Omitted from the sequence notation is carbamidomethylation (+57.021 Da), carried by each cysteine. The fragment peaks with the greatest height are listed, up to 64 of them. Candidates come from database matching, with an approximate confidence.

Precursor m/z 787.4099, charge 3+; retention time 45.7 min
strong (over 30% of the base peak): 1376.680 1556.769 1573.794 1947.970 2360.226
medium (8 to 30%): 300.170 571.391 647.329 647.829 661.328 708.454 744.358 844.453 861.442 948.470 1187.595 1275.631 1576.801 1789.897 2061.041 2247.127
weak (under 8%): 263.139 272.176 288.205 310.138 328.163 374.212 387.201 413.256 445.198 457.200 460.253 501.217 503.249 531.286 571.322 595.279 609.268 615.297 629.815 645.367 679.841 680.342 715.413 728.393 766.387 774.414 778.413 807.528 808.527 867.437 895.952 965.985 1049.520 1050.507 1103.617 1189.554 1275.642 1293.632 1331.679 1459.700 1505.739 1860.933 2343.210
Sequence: IWISAGEHDMADNIVHLVLAR
Est. probability: 90%
PTMs: none | Formula: C105H166N30O30S | Calculated mass: 2359.2107 Da | Error: -1.2 ppm | Share of listed intensity explained: 28% | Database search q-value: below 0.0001 | Taxon: Caulobacter vibrioides | Neutral mass: 2359.208 Da
Labelled peaks: a2 = 272.176, b2 = 300.170, int(WIS) = 387.201, b3 = 413.256, b5 = 571.322, y5 = 571.391, y6 = 708.454, b19-NH3++ = 1049.520, y16 = 1789.897, y17 = 1860.933, y18 = 1947.970, y19 = 2061.041, y20 = 2247.127, precursor = 2360.226

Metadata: The analysed material came from Caulobacter vibrioides NA1000. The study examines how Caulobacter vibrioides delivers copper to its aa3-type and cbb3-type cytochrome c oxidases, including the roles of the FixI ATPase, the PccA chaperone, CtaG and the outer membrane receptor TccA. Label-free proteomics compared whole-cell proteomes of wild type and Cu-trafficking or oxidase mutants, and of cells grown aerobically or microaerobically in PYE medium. Experimental condition: strain: NA1000; material: whole cells. Proteins were digested with trypsin. Spectra were acquired on timsTOF Pro.